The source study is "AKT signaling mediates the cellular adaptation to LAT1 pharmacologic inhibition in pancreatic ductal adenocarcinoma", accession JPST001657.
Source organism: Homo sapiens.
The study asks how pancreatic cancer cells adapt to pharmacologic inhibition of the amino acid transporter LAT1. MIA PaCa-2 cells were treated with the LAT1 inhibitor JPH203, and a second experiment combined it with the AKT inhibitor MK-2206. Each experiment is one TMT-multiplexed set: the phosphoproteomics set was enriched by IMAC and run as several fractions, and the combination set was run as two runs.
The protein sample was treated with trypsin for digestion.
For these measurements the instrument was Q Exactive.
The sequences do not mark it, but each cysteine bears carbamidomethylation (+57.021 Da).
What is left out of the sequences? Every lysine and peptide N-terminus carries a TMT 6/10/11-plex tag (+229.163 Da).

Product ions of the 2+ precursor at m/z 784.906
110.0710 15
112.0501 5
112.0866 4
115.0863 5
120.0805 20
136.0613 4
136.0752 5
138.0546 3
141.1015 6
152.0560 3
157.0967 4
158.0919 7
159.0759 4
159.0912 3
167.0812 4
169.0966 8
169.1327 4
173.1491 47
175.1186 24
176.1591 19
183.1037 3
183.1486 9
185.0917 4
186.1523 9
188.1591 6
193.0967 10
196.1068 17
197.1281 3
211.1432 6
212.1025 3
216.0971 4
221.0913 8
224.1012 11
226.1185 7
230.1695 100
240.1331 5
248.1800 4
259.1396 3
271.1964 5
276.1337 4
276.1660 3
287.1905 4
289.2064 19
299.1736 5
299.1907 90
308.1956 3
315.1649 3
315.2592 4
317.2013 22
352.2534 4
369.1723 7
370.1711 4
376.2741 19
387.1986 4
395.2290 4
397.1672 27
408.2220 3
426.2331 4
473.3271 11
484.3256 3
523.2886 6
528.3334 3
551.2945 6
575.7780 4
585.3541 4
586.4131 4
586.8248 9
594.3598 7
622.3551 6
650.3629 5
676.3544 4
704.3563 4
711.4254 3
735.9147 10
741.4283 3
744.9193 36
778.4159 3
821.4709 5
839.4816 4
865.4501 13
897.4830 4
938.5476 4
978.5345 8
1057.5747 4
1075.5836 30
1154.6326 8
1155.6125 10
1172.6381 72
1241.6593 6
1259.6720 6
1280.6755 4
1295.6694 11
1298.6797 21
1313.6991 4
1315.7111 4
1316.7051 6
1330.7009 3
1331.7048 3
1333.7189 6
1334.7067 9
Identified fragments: 175.1186 [y1], 276.1660 [y2], 551.2945 [y4], 650.3629 [y5], 778.4159 [y6], 865.4501 [y7], 978.5345 [y8], 1075.5836 [y9], 1172.6381 [y10], 586.8248 [y10(2+)], 397.1672 [b1], 704.3563 [b4], 158.0919 [y1-17], 259.1396 [y2-17], 387.1986 [y3-17], 1057.5747 [y9-18], 1154.6326 [y10-18], 1155.6125 [y10-17], 821.4709 [b6-98], 369.1723 [a1], 735.9147 [p-98(2+)], 308.1956 [internal PPL], 315.1649 [internal SQV], 395.2290 [internal PPLS], 426.2331 [internal PLSQ], 523.2886 [internal PPLSQ], 622.3551 [internal PPLSQV], 112.0866 [imm. R-17], 120.0805 [imm. F], 230.1695 [tag ion]
Match: S(+79.97)PPLSQVFQTR
Posterior probability: 99%
Modifications: phosphorylation on S1; Chemical formula: C64[13C]4H111N17[15N]O22P; Intensity explained: 40%; Backbone bonds with an ion: 9 of 10; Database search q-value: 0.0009; Taxon: Homo sapiens